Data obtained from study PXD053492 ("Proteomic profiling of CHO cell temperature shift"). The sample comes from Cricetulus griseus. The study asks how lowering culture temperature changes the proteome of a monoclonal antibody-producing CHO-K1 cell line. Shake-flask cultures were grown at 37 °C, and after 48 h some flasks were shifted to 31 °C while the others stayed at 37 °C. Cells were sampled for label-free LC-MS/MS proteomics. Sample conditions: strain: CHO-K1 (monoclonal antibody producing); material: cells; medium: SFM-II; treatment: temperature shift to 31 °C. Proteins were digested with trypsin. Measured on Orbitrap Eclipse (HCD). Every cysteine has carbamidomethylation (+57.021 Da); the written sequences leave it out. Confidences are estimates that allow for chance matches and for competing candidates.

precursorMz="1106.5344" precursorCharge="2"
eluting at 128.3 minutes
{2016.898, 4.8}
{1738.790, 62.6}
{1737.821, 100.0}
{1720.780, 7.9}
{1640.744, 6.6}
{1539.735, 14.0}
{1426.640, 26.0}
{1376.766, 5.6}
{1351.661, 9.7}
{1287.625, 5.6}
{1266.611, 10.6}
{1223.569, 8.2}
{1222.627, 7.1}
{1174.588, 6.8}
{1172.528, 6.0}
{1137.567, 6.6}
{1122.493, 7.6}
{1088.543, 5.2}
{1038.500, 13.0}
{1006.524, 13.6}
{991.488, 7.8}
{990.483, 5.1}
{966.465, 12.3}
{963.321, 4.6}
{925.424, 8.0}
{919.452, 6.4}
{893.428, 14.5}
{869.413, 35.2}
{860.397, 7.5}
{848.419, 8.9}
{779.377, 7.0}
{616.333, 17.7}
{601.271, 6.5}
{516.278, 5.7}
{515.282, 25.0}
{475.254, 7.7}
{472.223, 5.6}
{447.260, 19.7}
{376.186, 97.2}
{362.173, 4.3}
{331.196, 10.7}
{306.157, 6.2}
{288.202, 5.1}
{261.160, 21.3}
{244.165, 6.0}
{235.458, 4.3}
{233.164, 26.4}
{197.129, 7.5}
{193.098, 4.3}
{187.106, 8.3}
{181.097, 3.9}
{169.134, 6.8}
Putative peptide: FIDVPTLCEMLNYTPSPSK (high)
Modified residues: only the fixed ones | Elemental formula: C99H154N22O31S2 | Calculated mass: 2211.0592 Da | Backbone bonds with an ion: 13 of 18 | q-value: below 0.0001 | Order not fixed by the main ion series: F1-I2, N12-Y13, P15-S16, P17-K19
Annotated peaks: 1737.821 y15, 376.186 b3, 869.413 y15++, 233.164 a2, 1426.640 y12, 515.282 y5, 261.160 b2, 447.260 a4, 616.333 y6, 893.428 y8, 1539.735 y13, 1006.524 y9, 331.196 y3, 1266.611 y11, 1720.780 y15-NH3, 475.254 b4, 197.129 int. VP, 860.397 y15-H2O++, 169.134 int. VP-CO, 1137.567 y10, 1640.744 y14, 472.223 int. PTLC, 362.173 int. YTP